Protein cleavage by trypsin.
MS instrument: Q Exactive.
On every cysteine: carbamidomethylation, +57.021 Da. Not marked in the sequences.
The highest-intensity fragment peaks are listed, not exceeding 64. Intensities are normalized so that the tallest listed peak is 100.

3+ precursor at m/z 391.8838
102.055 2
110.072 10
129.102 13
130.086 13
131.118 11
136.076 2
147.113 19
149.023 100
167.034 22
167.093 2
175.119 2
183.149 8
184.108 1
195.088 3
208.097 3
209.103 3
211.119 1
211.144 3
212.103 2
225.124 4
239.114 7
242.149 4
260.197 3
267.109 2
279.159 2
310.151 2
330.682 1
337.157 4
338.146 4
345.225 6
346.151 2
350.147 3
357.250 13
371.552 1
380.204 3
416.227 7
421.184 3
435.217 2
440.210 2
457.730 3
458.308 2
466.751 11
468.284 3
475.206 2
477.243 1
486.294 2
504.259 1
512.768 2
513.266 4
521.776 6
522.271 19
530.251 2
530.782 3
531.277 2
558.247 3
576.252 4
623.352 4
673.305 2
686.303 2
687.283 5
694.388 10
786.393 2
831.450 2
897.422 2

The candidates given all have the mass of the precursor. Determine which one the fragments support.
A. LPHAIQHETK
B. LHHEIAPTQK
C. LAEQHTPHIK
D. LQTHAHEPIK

Answer: D

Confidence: secure, 99%
Ion assignments: y9-NH3++ 522.271; y1 147.113; y1-H2O 129.102; y1-NH3 130.086; y3 357.250; y8++ 466.751; imm(H) 110.072; y6 694.388; y7++ 416.227; y9-H2O++ 521.776; y5 623.352; internal-AHE 338.146; b2 242.149; b2-NH3 225.124; y9++ 530.782; y4-H2O 468.284; y2 260.197; b8++ 457.730; y7 831.450; internal-HAHE 475.206; y4 486.294; internal-THA 310.151; b8-NH3 897.422; imm(E) 102.055; internal-HEPI 477.243